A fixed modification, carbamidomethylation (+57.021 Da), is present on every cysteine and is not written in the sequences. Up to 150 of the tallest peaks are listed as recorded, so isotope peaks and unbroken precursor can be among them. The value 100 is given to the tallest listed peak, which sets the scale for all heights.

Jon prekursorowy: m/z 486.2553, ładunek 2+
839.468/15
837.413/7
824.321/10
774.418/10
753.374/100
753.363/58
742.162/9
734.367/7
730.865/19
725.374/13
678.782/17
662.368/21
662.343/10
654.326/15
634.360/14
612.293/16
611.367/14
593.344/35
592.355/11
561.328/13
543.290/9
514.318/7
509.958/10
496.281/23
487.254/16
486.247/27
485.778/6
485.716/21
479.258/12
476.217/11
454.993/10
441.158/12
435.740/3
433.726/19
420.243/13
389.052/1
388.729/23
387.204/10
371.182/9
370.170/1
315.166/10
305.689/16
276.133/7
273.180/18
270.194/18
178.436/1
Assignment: LRPEPCIS 0.95
Mods: only the fixed ones
Mass error: +5.6 ppm
Bond coverage: 5 of 7
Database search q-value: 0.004
Precursor neutral mass: 970.496 Da
Termini: one end was not made by the enzyme
Peak labels: 476.217 is y_4, 270.194 is b_2, 496.281 is b_4, 593.344 is b_5, 753.374 is b_6, 433.726 is b_7 2+, 479.258 is b_4-NH3, 725.374 is a_6

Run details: Proteins were cut into peptides with trypsin. Instrument used: Q Exactive.